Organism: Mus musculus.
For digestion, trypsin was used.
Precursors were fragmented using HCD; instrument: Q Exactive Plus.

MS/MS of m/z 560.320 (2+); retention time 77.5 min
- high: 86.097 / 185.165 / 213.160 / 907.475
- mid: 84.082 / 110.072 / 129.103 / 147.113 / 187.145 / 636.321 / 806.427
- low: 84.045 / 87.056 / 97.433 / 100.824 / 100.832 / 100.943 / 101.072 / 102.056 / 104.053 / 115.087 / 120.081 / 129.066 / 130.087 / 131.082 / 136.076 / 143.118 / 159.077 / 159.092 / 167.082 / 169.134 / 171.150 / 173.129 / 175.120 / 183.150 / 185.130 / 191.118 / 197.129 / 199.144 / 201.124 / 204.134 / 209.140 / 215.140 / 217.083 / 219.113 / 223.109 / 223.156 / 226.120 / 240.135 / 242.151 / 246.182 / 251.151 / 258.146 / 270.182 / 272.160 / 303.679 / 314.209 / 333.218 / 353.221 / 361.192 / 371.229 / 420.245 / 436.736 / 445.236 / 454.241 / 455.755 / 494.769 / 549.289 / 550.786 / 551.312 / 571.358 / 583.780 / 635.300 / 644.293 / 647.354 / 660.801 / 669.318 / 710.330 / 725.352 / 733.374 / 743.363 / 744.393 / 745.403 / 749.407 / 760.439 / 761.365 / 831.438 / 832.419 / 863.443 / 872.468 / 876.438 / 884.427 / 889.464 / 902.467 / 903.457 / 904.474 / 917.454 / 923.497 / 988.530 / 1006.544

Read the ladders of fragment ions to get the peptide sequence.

The precursor at m/z 560.320 with charge 2+ has a neutral mass of 1118.625 Da.

The y ions, taken from the C-terminus, build up from water plus a proton (19.018):
y1 147.113: +128.095 = K
y2 246.182: +99.069 = V
y4 420.245: +174.063 = a gap, perhaps A + C, or S + S
y5 549.289: +129.044 = E
y6 636.321: +87.032 = S
y7 749.407: +113.086 = L/I
y8 806.427: +57.020 = G
y9 907.475: +101.048 = T
y10 1006.544: +99.069 = V
Subtract the last y ion from the whole peptide (MH+): 113.09 = L/I

b series | from N-terminus | start H+ (1.007):
b2 213.160: +212.153 = a gap, perhaps L/I + V
b3 314.209: +101.049 = T
b4 371.229: +57.020 = G

What the steps support is LVTGLSE<gap 174.063>VK; they leave the rest open. L stands for leucine or isoleucine, which have the same mass.

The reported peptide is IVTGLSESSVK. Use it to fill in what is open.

SS accounts for the 174.063 gap (calc. 174.064).
Calculated mass 1118.618 Da; observed 1118.625 Da.

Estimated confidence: almost certain
Assignments: 147.113 (y1) | 246.182 (y2) | 420.245 (y4) | 549.289 (y5) | 636.321 (y6) | 749.407 (y7) | 806.427 (y8) | 907.475 (y9) | 454.241 (y9²⁺) | 1006.544 (y10) | 213.160 (b2) | 314.209 (b3) | 371.229 (b4) | 129.103 (y1-H2O) | 130.087 (y1-NH3) | 889.464 (y9-H2O) | 445.236 (y9-H2O²⁺) | 988.530 (y10-H2O) | 494.769 (y10-H2O²⁺) | 353.221 (b4-H2O) | 185.165 (a2) | 551.312 (precursor-H2O²⁺) | 131.082 (int TG-CO) | 159.077 (int TG) | 173.129 (int VT-CO) | 201.124 (int VT) | 217.083 (int SE) | 240.135 (int VTG-H2O) | 258.146 (int VTG) | 272.160 (int TGL) | 84.045 (immonium E-H2O) | 84.082 (immonium K-NH3) | 86.097 (immonium L/I) | 102.056 (immonium E)